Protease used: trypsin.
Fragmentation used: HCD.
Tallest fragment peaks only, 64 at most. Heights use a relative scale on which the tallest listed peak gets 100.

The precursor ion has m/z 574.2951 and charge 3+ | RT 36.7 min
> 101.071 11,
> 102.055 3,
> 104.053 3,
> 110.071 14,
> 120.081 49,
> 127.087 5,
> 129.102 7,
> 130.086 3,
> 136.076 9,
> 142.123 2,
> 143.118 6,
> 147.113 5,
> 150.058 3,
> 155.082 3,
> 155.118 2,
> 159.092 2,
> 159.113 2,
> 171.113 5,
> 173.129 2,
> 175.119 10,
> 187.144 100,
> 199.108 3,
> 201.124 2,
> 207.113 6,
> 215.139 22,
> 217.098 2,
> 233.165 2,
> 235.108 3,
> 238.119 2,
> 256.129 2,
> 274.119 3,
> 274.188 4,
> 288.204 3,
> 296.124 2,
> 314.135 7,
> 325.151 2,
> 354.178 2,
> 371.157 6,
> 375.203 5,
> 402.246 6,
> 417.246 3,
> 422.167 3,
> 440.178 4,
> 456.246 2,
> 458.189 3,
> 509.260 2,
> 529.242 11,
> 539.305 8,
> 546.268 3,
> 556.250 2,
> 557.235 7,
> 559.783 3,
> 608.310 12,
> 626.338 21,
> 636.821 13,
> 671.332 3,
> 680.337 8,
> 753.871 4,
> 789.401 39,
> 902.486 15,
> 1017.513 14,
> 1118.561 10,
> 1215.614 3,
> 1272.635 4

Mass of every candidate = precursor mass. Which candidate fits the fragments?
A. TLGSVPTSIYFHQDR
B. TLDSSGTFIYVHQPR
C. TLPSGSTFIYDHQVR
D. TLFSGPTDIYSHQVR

D: TLFSGPTDIYSHQVR. Matched ions (b and y): 3 for A, 3 for B, 7 for C and 18 for D.

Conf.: firm, 99%
Assigned peaks: 101.071 -> Imm-Q | 110.071 -> Imm-H | 120.081 -> Imm-F | 127.087 -> int(GP-CO) | 136.076 -> Imm-Y | 155.082 -> int(GP) | 171.113 -> int(PT-CO) | 175.119 -> y1+ | 187.144 -> a2+ | 199.108 -> int(PT) | 207.113 -> int(FS-CO) | 215.139 -> b2+ | 217.098 -> int(FS-H2O) | 235.108 -> int(FS) | 238.119 -> int(GPT-H2O) | 256.129 -> int(GPT) | 274.188 -> y2+ | 296.124 -> int(PTD-H2O) | 314.135 -> int(PTD) | 371.157 -> int(GPTD) | 402.246 -> y3+ | 509.260 -> y8++ | 539.305 -> y4+ | 559.783 -> y9++ | 608.310 -> y10++ | 626.338 -> y5+ | 636.821 -> y11++ | 671.332 -> y12-H2O++ | 680.337 -> y12++ | 753.871 -> y13++ | 789.401 -> y6+ | 902.486 -> y7+ | 1017.513 -> y8+ | 1118.561 -> y9+ | 1215.614 -> y10+ | 1272.635 -> y11+